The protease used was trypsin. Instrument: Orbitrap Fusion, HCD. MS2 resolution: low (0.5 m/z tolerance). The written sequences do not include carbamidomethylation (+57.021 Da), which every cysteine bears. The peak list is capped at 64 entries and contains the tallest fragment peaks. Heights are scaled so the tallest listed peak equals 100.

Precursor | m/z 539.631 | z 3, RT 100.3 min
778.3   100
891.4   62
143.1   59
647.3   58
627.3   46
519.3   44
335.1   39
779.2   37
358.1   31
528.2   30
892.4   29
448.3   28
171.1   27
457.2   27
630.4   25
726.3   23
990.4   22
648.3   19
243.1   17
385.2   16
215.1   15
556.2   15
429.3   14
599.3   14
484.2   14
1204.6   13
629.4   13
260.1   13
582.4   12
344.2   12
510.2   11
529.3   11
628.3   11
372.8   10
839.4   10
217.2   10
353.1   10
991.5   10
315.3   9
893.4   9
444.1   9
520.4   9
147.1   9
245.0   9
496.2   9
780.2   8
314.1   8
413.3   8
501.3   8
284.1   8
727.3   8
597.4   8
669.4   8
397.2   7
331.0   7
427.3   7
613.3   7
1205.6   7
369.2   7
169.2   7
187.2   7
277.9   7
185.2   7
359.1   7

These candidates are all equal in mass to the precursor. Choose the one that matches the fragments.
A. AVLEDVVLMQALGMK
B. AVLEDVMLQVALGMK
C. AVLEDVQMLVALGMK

Candidate A, AVLEDVVLMQALGMK. Totals of matched b and y ions: 19 for A, 14 for B and 14 for C.

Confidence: secure
What each peak is: [(143.1, "a2"), (147.1, "y1"), (171.1, "b2"), (260.1, "y2-H2O or y5 2+"), (284.1, "b3"), (335.1, "y3"), (385.2, "a4"), (413.3, "b4"), (448.3, "y4"), (496.2, "y9 2+"), (501.3, "y5-H2O"), (510.2, "b5-H2O"), (519.3, "y5"), (520.4, "y5 13C"), (528.2, "b5"), (529.3, "b5 13C"), (599.3, "a6"), (627.3, "b6"), (628.3, "b6 13C"), (629.4, "y6-H2O"), (630.4, "y6-NH3"), (647.3, "y6"), (648.3, "y6 13C"), (726.3, "b7"), (727.3, "b7 13C"), (778.3, "y7"), (779.2, "y7 13C"), (839.4, "b8"), (891.4, "y8"), (892.4, "y8 13C"), (990.4, "y9"), (991.5, "y9 13C"), (1204.6, "y11"), (1205.6, "y11 13C")]